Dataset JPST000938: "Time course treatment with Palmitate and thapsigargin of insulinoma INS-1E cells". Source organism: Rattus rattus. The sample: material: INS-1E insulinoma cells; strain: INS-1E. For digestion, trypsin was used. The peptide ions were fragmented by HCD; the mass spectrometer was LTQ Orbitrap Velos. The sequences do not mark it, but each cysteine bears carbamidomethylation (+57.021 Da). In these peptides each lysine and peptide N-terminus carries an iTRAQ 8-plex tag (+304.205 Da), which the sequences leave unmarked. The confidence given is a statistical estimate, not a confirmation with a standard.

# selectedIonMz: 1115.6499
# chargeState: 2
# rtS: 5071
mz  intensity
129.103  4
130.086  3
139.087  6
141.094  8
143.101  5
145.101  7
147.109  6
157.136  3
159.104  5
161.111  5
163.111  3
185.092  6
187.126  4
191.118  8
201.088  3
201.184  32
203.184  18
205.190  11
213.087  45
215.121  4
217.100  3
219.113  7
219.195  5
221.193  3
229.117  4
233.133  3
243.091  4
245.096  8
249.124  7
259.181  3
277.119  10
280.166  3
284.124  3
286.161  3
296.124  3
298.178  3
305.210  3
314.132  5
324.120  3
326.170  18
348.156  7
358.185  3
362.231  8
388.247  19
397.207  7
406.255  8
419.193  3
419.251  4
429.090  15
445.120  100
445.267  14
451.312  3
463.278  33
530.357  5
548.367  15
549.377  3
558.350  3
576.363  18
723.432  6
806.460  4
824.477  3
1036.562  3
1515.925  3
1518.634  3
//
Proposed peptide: TGLFTPDLAFEAIVK, 99%
Mass error: -0.8 ppm | Matched intensity: 20% | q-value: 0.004 | Protein match: Dynamin-2 (Dnm2, P39052) | Precursor neutral mass: 2229.285 Da | Residues the ladder does not order: P6-D7, L8-V14
Peak identities: intact tag (305.210), b1 (406.255), b2-H2O (445.267), y1 (451.312), b2 (463.278), a3 (548.367), a3 iso1 (549.377), b3-H2O (558.350), b3 (576.363), b4 (723.432), b5-H2O (806.460), b5 (824.477), b7 (1036.562)